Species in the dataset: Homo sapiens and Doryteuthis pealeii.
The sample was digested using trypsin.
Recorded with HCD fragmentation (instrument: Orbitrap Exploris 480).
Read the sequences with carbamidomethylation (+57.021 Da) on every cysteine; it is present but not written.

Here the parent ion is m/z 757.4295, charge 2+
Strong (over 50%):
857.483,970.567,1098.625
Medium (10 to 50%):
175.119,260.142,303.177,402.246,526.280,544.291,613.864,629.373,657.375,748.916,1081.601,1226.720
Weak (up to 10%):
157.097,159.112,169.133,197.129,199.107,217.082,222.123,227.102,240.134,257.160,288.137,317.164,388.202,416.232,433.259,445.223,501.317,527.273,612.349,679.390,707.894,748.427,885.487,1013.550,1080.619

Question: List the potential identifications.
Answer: VGMKQIVEQVVGAR
Probability correct: 0.99

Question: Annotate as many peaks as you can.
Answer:
- 175.119: y1 +R
- 303.177: y3 +GA
- 402.246: y4 +V
- 501.317: y5 +V
- 629.373: y6 +Q
- 857.483: y8 +VE
- 970.567: y9 +I
- 1098.625: y10 +Q
- 1226.720: y11 +K
- 613.864: y11^2
- 679.390: y12^2 +M
- 707.894: y13^2 +G
- 157.097: b2 +VG
- 288.137: b3 +M
- 416.232: b4 +K
- 544.291: b5 +Q
- 657.375: b6 +I
- 885.487: b8 +VE
- 1013.550: b9 +Q
- 612.349: y6-NH3
- 1080.619: y10-H2O
- 1081.601: y10-NH3
- 526.280: b5-H2O
- 260.142: a3
- 748.427: precursor-H2O^2
- 748.916: precursor-NH3^2
- 257.160: int KQ
- 317.164: int GMK
- 388.202: int MKQ
- 445.223: int GMKQ

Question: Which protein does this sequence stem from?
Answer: 60 kDa neurofilament protein (Q01240, Doryteuthis pealeii), residues 449 to 462; number of other genes with the same peptide: 1.

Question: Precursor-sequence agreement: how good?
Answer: The theoretical value, m/z 757.4296, yields a relative error of -0.1 ppm.

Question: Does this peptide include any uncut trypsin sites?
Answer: 1: after K4.